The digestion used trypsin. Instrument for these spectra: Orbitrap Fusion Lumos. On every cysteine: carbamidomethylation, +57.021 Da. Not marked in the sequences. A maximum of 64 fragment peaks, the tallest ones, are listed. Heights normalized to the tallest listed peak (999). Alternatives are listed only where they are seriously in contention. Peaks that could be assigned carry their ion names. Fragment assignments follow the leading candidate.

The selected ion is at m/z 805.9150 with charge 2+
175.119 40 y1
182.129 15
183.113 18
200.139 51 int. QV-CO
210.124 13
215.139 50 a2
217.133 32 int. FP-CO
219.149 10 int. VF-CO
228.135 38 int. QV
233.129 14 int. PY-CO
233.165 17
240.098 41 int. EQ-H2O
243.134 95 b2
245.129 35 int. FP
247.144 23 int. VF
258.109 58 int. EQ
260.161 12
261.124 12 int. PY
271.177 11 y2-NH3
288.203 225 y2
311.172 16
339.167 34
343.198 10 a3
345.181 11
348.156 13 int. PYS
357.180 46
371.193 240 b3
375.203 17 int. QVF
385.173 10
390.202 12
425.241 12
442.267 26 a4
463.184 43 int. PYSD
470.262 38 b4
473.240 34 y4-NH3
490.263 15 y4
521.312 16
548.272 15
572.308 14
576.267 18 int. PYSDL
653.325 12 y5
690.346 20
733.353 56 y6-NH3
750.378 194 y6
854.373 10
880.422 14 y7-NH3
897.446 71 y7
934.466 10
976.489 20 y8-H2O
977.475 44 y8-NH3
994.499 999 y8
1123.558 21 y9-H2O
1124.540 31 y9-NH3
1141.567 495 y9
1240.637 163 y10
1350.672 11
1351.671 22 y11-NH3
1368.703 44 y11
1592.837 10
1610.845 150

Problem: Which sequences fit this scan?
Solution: IEQVFPFPYSDLR (secure, 99%)